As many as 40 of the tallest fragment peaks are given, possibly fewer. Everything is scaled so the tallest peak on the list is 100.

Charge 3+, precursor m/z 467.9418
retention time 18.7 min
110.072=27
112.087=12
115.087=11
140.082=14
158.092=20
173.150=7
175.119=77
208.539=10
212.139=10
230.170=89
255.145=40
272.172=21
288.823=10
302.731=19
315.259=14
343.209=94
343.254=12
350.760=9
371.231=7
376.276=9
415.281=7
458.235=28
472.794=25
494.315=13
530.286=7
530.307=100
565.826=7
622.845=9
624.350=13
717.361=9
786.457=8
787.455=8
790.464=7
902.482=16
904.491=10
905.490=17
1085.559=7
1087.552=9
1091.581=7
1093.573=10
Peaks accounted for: 175.119 = y1 +R, 272.172 = y2 +P, 343.209 = y3 +A, 458.235 = y4 +D, 530.286 = y7^2 +K[TMT6plex]ED, 343.254 = b1 +[TMT6plex]-I, 350.760 = b2^2 +K[TMT6plex], 415.281 = b3^2 +E, 472.794 = b4^2 +D, 530.307 = b5^2 +D, 565.826 = b6^2 +A, 158.092 = y1-NH3, 255.145 = y2-NH3, 315.259 = a1, 717.361 = int. K[TMT6plex]EDD, 112.087 = imm R-NH3, 230.170 = cleaved tag
First choice: [TMT6plex]-IK[TMT6plex]EDDAPR
Confidence: 0.99
Elemental formula: C55[13C]8H106N14[15N]2O19; Theoretical neutral mass: 1400.8029 Da; Precursor error: +0.5 ppm; Intensity explained: 69%; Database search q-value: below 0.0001; Protein match: Transcriptional repressor protein YY1 (YY1, P25490)

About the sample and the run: The biological material was derived from Homo sapiens. Methanol/chloroform precipitation, urea lysis, LysC/trypsin digestion, C18 SepPak desalting, TMT labelling, pooling, high-pH reversed-phase fractionation (8 fractions); Q Exactive HF. Sample details: run type: fraction series; material: cells; fraction: 3. Protein digestion was performed with trypsin. Mass spectrometer: Q Exactive HF. Fragmentation method: HCD.